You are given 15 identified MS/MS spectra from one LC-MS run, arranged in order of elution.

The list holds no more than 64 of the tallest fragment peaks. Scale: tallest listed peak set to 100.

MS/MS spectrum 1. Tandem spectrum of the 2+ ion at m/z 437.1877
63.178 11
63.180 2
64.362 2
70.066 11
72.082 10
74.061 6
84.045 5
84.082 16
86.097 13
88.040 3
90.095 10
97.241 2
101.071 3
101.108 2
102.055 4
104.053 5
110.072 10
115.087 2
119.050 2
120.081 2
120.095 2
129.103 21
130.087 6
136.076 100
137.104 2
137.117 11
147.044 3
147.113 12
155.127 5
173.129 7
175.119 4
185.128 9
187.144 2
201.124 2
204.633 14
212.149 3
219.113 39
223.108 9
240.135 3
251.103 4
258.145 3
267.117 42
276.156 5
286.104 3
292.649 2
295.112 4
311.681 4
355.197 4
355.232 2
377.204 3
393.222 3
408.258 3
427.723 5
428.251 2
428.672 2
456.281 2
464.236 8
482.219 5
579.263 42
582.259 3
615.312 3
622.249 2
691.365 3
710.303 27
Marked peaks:
- y1+, 147.113
- y2+, 276.156
- y3+, 377.204
- y4+, 464.236
- y5+, 579.263
- y6+, 710.303
- b2+, 295.112
- y1-H2O+, 129.103
- y1-NH3+, 130.087
- y2-H2O+, 258.145
- a2+, 267.117
- prec-NH3++, 428.672
- immonium T, 74.061
- immonium E-H2O, 84.045
- immonium K-NH3, 84.082
- immonium D, 88.040
- immonium K, 101.108
- immonium E, 102.055
- immonium M, 104.053
- immonium Y, 136.076
Candidates: {"YMDSTEK": 0.99}

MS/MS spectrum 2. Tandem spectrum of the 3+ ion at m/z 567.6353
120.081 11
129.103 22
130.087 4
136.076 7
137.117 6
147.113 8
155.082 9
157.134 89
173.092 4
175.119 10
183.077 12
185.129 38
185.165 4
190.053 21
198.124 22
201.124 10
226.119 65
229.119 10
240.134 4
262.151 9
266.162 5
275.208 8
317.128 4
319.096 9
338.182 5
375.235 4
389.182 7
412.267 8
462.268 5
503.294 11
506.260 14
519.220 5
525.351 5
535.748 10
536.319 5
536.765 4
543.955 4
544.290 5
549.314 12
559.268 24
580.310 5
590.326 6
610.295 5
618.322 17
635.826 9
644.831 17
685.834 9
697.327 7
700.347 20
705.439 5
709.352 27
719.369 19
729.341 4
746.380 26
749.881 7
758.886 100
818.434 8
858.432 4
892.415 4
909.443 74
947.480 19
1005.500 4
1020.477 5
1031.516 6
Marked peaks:
- y1+, 147.113
- y2+, 275.208
- y3+, 412.267
- y4+, 525.351
- y8+, 1031.516
- y9++, 580.310
- y10++, 644.831
- y11++, 709.352
- y12++, 758.886
- y12+++, 506.260
- y13+++, 543.955
- b2+, 185.129
- y1-H2O+, 129.103
- y1-NH3+, 130.087
- y3-NH3++, 198.124
- y10-H2O++, 635.826
- y11-H2O++, 700.347
- y12-H2O++, 749.881
- a2+, 157.134
- internal VE-CO, 201.124
- internal VE, 229.119
- internal HK, 266.162
- immonium F, 120.081
- y13+++ M+1, 544.290
Candidates: {"AIVEEKDDEFLHKK": 0.99}

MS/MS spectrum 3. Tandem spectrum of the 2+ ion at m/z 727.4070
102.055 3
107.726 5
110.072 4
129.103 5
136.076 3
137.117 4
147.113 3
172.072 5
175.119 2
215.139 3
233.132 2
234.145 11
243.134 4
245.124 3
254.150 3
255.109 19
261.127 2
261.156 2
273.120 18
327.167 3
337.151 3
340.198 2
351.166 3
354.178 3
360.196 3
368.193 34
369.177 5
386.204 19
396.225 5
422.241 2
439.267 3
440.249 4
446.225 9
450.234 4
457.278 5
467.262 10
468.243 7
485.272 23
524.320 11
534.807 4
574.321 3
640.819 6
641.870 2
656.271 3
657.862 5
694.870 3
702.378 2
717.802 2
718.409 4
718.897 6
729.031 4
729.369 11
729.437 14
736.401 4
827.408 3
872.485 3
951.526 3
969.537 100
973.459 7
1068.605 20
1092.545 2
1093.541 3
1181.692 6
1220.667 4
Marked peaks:
- y1+, 147.113
- y2+, 234.145
- y4+, 446.225
- y5+, 574.321
- y6+, 702.378
- y8+, 872.485
- y9+, 969.537
- y10+, 1068.605
- y10++, 534.807
- y11+, 1181.692
- y12++, 641.870
- b2+, 172.072
- b3+, 273.120
- b4+, 386.204
- b5+, 485.272
- b12+, 1220.667
- y1-H2O+, 129.103
- y9-H2O+, 951.526
- b3-H2O+, 255.109
- b4-H2O+, 368.193
- b4-NH3+, 369.177
- b5-H2O+, 467.262
- b5-NH3+, 468.243
- a3+, 245.124
- a5+, 457.278
- prec-NH3++, 718.897
- internal TI, 215.139
- internal VPG, 254.150
- internal PGLQ, 396.225
- internal PGLQK, 524.320
Candidates: {"NGTIVPGLQKPDSK": 0.99}

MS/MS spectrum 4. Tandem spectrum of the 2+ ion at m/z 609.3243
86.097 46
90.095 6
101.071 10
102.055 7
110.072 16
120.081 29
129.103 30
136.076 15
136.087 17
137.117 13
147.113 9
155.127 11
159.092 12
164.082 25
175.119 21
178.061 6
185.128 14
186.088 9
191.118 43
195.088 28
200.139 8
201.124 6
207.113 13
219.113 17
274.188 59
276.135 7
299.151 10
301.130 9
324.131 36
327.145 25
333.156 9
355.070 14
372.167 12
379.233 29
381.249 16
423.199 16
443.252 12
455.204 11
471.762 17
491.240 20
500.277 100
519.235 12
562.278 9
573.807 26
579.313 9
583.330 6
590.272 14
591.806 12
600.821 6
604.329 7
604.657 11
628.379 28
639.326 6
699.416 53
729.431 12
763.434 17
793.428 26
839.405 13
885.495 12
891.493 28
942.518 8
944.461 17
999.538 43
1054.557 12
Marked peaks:
- y1+, 175.119
- y2+, 274.188
- y5+, 628.379
- y6+, 699.416
- y7+, 885.495
- y7++, 443.252
- y8+, 942.518
- y8++, 471.762
- y9+, 999.538
- y10++, 573.807
- b2+, 219.113
- b3+, 276.135
- b4+, 333.156
- b5+, 519.235
- b6+, 590.272
- b9+, 944.461
- a2+, 191.118
- a5+, 491.240
- a6+, 562.278
- internal AK, 200.139
- internal GGW, 301.130
- internal GGWA, 372.167
- immonium E, 102.055
- immonium F, 120.081
- immonium W, 159.092
Candidates: {"AFGGWAKPEVR": 0.99}

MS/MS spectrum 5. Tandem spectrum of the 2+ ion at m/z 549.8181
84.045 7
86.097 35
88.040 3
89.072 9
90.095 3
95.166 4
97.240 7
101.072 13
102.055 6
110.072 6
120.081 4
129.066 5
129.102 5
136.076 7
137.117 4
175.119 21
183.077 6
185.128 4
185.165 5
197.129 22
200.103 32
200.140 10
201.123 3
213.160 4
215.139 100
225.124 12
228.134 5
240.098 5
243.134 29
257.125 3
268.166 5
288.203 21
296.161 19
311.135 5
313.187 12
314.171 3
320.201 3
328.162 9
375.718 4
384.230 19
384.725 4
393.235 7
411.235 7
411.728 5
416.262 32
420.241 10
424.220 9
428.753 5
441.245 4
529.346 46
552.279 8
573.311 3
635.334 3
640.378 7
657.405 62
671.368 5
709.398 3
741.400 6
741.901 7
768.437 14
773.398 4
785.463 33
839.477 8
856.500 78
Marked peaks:
- y1+, 175.119
- y2+, 288.203
- y3+, 416.262
- y4+, 529.346
- y5+, 657.405
- y6+, 785.463
- y6++, 393.235
- y7+, 856.500
- y7++, 428.753
- b2+, 243.134
- b3+, 314.171
- y5-NH3+, 640.378
- y6-NH3+, 768.437
- y6-NH3++, 384.725
- y7-NH3+, 839.477
- y7-NH3++, 420.241
- b2-H2O+, 225.124
- b3-H2O+, 296.161
- b4-H2O+, 424.220
- b5-H2O+, 552.279
- a1+, 102.055
- a2+, 215.139
- internal IA, 185.128
- internal AQ, 200.103
- internal QQ, 257.125
- internal IAQ, 313.187
- internal AQQ, 328.162
- internal IAQQ, 441.245
- immonium E-H2O, 84.045
- immonium L/I, 86.097
- immonium Q, 101.072
Candidates: {"EIAQQLQLR": 0.99}

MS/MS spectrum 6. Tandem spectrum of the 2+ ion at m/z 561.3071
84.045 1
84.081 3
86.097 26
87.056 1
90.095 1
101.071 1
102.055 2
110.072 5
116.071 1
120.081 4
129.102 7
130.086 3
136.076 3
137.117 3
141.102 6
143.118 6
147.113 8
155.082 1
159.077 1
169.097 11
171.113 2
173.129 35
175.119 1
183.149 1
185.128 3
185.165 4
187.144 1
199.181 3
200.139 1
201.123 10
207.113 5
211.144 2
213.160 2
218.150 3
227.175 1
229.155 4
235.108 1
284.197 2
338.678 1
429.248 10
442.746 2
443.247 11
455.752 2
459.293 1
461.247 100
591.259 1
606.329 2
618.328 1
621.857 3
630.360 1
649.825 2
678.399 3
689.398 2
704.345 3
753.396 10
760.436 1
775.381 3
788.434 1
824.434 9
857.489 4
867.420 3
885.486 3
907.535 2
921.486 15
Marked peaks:
- y1+, 147.113
- y2+, 218.150
- y4+, 459.293
- y5+, 606.329
- y6+, 753.396
- y7+, 824.434
- y8+, 921.486
- y8++, 461.247
- b2+, 201.123
- y1-H2O+, 129.102
- y1-NH3+, 130.086
- y2-H2O+, 200.139
- y6-CH4SO+, 689.398
- y7-CH4SO+, 760.436
- y8-CH4SO+, 857.489
- y8-CH4SO++, 429.248
- a2+, 173.129
- internal PA-CO, 141.102
- internal PA, 169.097
- internal LP-CO, 183.149
- internal IA, 185.128
- internal LP, 211.144
- internal PAFM[Oxidation]Q, 591.259
- internal PAFM[Oxidation]QI, 704.345
- immonium Q-NH3, 84.045
- immonium K-NH3, 84.081
- immonium L/I, 86.097
- immonium Q, 101.071
- immonium F, 120.081
Candidates: {"SLPAFM[Oxidation]QIAK": 0.99}

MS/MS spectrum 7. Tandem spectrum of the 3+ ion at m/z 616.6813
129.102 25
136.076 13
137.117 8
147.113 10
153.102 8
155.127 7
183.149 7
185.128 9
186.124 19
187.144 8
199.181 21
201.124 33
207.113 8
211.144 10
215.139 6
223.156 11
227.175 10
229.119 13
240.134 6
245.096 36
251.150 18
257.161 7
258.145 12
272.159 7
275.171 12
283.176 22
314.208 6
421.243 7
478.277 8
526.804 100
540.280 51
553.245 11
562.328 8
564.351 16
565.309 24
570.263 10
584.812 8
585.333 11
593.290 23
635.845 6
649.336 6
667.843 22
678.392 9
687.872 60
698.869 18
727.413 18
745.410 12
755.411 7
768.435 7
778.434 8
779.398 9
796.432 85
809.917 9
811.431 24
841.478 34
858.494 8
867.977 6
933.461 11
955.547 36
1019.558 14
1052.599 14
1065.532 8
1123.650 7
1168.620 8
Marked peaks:
- y1+, 147.113
- y2+, 275.171
- y6+, 745.410
- y7+, 858.494
- y8+, 955.547
- y8++, 478.277
- y9+, 1052.599
- y9++, 526.804
- y14++, 811.431
- y15++, 867.977
- b2+, 227.175
- b3+, 314.208
- b5+, 585.333
- b7+, 796.432
- y1-H2O+, 129.102
- y2-H2O+, 257.161
- y2-NH3+, 258.145
- b7-NH3+, 779.398
- a2+, 199.181
- a7+, 768.435
- internal PI-CO, 183.149
- internal LS, 201.124
- internal PI, 211.144
- internal EV, 229.119
Candidates: {"LLSRDPNPPIEEVIQK": 0.99}

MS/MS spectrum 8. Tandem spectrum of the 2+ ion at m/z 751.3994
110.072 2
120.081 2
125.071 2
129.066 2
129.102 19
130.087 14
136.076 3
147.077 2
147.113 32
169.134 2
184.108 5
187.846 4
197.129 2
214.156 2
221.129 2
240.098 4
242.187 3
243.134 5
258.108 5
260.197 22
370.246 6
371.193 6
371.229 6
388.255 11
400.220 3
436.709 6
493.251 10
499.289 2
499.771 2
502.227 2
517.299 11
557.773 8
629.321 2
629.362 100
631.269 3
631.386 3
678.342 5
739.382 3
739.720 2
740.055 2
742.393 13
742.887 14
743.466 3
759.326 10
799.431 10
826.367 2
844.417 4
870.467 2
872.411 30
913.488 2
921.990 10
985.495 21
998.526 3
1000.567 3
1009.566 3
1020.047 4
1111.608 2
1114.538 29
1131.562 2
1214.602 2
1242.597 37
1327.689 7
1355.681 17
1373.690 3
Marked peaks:
- y1+, 147.113
- y2+, 260.197
- y3+, 388.255
- y4+, 517.299
- y6+, 743.466
- y8+, 1000.567
- y10++, 629.362
- b4+, 502.227
- b5+, 631.269
- b6+, 759.326
- b7+, 872.411
- b7++, 436.709
- b8+, 985.495
- b8++, 493.251
- b9+, 1114.538
- b9++, 557.773
- b10+, 1242.597
- b11+, 1355.681
- b11++, 678.342
- y1-H2O+, 129.102
- y1-NH3+, 130.087
- y2-H2O+, 242.187
- y3-H2O+, 370.246
- y3-NH3+, 371.229
- y4-H2O+, 499.289
- a7+, 844.417
- a10+, 1214.602
- a11+, 1327.689
- prec-H2O++, 742.393
- prec-NH3++, 742.887
- internal EQ-H2O, 240.098
- internal LE, 243.134
- internal EQ, 258.108
- internal EQI, 371.193
Candidates: {"[Acetyl]-SDTREQILEQIK": 0.99}

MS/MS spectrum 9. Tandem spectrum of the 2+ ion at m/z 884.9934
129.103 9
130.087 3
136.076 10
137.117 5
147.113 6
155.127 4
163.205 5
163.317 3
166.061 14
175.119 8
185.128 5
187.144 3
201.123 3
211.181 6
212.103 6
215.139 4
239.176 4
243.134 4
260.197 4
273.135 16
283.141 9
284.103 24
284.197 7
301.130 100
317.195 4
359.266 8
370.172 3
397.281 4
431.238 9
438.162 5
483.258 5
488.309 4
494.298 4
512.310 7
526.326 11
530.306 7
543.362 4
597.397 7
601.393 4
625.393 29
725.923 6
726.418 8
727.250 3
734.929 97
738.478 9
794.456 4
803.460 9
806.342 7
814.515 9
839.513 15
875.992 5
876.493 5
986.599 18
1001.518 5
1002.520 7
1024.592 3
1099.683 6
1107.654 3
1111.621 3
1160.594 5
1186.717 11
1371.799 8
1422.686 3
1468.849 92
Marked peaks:
- y1+, 175.119
- y3+, 317.195
- y5+, 543.362
- y8+, 814.515
- y10+, 986.599
- y11+, 1099.683
- y12+, 1186.717
- y14+, 1371.799
- y15+, 1468.849
- y15++, 734.929
- y16++, 803.460
- b2+, 301.130
- y15-H2O++, 725.923
- y15-NH3++, 726.418
- y16-H2O++, 794.456
- a2+, 273.135
- prec-H2O++, 875.992
- internal AL, 185.128
- internal LT-CO, 187.144
- internal SL, 201.123
- internal LT, 215.139
- internal PGQ, 283.141
- internal PGQS, 370.172
- internal PGQSL, 483.258
- immonium Y, 136.076
- prec-H2O++ M+1, 876.493
Candidates: {"YHPGQSLTASALLLAAR": 0.99}

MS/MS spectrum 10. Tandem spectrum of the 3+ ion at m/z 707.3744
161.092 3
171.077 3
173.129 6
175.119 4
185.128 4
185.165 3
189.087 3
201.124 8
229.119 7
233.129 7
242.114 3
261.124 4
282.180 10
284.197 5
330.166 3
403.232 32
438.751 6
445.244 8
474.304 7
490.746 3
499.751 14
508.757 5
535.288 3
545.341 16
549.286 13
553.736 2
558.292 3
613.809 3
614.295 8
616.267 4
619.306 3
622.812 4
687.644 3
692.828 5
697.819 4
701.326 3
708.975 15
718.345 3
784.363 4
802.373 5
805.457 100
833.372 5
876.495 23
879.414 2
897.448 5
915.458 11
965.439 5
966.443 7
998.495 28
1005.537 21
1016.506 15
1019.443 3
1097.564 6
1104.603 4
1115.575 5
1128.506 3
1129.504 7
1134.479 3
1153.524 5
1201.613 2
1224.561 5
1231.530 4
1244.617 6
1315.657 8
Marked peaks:
- y1+, 175.119
- y4+, 474.304
- y5+, 545.341
- y7+, 805.457
- y7++, 403.232
- y8+, 876.495
- y8++, 438.751
- y9+, 1005.537
- y10+, 1104.603
- b5+, 614.295
- b6+, 701.326
- b7+, 802.373
- b8+, 915.458
- b9+, 1016.506
- b9++, 508.757
- b10+, 1115.575
- b10++, 558.292
- b11+, 1244.617
- b11++, 622.812
- b12+, 1315.657
- b7-H2O+, 784.363
- b8-H2O+, 897.448
- b9-H2O+, 998.495
- b9-H2O++, 499.751
- b10-H2O+, 1097.564
- b10-H2O++, 549.286
- b11-H2O++, 613.809
- internal ST-CO, 161.092
- internal ST-H2O, 171.077
- internal TV-CO, 173.129
- internal ST, 189.087
- internal TV, 201.124
- internal VE, 229.119
- internal PY-CO, 233.129
- internal PY, 261.124
- internal TVE, 330.166
Candidates: {"YVDHVSTLTVEAPYASVLR": 0.99}

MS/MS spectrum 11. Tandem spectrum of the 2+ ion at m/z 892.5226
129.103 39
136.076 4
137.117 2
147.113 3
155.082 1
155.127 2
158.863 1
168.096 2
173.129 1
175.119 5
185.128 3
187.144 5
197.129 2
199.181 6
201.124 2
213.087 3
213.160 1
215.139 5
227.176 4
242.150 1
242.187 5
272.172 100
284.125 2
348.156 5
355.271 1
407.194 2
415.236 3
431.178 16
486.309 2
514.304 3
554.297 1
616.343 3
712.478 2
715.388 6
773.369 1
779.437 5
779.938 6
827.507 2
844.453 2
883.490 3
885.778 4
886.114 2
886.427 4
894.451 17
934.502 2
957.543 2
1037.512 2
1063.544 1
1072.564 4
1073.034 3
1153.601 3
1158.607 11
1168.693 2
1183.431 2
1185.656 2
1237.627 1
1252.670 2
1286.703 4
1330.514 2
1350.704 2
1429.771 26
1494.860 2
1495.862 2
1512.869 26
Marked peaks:
- y1+, 175.119
- y2+, 272.172
- y5+, 616.343
- y7+, 844.453
- y8+, 957.543
- y9+, 1072.564
- y10+, 1185.656
- y12+, 1429.771
- y12++, 715.388
- y13++, 779.437
- b2+, 227.176
- b3+, 355.271
- b6+, 712.478
- b7+, 827.507
- b10+, 1168.693
- b13+, 1512.869
- b13-H2O+, 1494.860
- a2+, 199.181
- internal DP, 213.087
- internal LK, 242.187
- internal LKPF, 486.309
- y13++ M+1, 779.938
- b13-H2O+ M+1, 1495.862
Candidates: {"ILKPFIDLLDTKDPR": 0.99}

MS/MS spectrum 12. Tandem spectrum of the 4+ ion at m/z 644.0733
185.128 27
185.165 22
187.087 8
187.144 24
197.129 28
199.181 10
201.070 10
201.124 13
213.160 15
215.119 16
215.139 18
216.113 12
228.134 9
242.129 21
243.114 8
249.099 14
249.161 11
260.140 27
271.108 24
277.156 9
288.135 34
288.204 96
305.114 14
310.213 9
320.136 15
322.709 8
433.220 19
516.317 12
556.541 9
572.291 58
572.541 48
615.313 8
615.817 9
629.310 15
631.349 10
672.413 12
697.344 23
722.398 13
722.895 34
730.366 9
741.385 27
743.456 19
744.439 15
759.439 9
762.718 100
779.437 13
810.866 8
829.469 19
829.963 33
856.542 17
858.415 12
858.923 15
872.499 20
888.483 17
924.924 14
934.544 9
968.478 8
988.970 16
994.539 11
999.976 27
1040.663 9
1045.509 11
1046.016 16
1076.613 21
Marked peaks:
- y2+, 288.204
- y4+, 516.317
- y5++, 322.709
- y6+, 759.439
- y7+, 888.483
- y12++, 810.866
- y14++, 924.924
- y15++, 988.970
- y16++, 1045.509
- y16+++, 697.344
- y17+++, 730.366
- y18+++, 762.718
- y18++++, 572.291
- b2+, 288.135
- b10++, 615.313
- a2+, 260.140
- internal PVI, 310.213
- y18++++ M+1, 572.541
- b10++ M+1, 615.817
- y16++ M+1, 1046.016
Candidates: {"WTPVIKDIM[Oxidation]EDC[Nethylmaleimide]IEDKLDLR": 0.99}

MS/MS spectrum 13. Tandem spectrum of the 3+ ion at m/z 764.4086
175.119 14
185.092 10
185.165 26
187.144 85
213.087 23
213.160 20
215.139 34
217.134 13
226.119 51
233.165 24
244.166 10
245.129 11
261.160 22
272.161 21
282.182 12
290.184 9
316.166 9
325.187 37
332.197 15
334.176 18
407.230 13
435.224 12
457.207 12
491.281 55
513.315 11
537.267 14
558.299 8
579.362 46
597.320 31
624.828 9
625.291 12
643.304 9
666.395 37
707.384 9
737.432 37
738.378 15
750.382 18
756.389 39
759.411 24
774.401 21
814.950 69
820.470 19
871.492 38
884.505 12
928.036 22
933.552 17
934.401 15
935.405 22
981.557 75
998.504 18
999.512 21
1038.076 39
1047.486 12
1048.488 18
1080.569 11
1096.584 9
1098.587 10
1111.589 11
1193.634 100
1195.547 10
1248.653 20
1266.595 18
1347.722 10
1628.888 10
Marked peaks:
- y1+, 175.119
- y5+, 579.362
- y5++, 290.184
- y6+, 666.395
- y7+, 737.432
- y8+, 884.505
- y9+, 981.557
- y9++, 491.281
- y10+, 1096.584
- y11+, 1193.634
- y11++, 597.320
- y14++, 759.411
- b3+, 272.161
- b9+, 774.401
- b11+, 999.512
- b12+, 1098.587
- y6-NH3++, 325.187
- b9-H2O+, 756.389
- b12-H2O+, 1080.569
- a3+, 244.166
- internal SP, 185.092
- internal PD, 213.087
- internal PF-CO, 217.134
- internal PQ, 226.119
- internal PF, 245.129
- internal PFA, 316.166
- internal PDPF, 457.207
- internal PQVPD, 537.267
Candidates: {"LSASGATSVPQVPDPFASPPLPR": 0.99}

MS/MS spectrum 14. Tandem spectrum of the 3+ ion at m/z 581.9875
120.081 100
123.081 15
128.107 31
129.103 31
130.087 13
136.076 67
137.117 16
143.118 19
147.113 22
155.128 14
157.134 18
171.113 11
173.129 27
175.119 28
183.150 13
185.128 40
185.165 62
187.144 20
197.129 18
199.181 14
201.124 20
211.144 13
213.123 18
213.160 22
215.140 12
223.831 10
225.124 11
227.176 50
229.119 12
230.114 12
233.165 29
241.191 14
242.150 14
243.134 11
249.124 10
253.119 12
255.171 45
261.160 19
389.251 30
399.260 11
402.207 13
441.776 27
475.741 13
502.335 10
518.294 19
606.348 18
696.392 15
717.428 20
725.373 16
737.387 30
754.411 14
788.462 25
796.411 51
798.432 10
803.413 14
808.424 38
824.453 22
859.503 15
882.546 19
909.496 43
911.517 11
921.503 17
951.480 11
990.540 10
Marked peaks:
- y1+, 175.119
- y3+, 389.251
- y4+, 502.335
- y6+, 717.428
- y7+, 788.462
- y8+, 859.503
- y9+, 990.540
- b2+, 213.160
- b9+, 754.411
- a2+, 185.165
Candidates: {"LVAGGGAVEMAASQLLTR": 0.90}

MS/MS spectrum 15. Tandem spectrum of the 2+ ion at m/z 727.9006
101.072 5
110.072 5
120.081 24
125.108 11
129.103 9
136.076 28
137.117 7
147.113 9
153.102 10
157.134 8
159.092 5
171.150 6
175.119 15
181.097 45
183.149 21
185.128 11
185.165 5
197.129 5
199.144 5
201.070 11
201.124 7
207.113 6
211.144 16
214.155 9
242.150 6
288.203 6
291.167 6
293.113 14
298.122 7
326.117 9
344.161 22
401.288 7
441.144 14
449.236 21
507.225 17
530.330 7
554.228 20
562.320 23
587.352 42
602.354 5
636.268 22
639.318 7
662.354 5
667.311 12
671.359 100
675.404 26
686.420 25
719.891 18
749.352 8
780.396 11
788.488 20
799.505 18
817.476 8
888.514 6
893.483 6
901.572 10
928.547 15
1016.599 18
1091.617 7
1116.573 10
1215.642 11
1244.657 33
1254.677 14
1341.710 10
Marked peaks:
- y1+, 147.113
- y3+, 291.167
- y5+, 449.236
- y6+, 562.320
- y7+, 675.404
- y8+, 788.488
- y9+, 901.572
- y10+, 1016.599
- y11+, 1244.657
- y12+, 1341.710
- y12++, 671.359
- b2+, 211.144
- b4+, 554.228
- b5+, 667.311
- b6+, 780.396
- b7+, 893.483
- y1-H2O+, 129.103
- y12-H2O++, 662.354
- a2+, 183.149
- a5+, 639.318
- internal PC[Nethylmaleimide]D, 441.144
Candidates: {"LPC[Nethylmaleimide]DLLILGTGSK": 0.99}

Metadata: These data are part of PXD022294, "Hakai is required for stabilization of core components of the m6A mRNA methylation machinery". Species of origin: Drosophila melanogaster. The sample: strain: S2R+; material: cells; silac mix: Hakai knockdown (heavy) vs lacZ control knockdown (light), forward. For digestion, trypsin was used. Instrument used: Q Exactive Plus. Fragmentation used: HCD.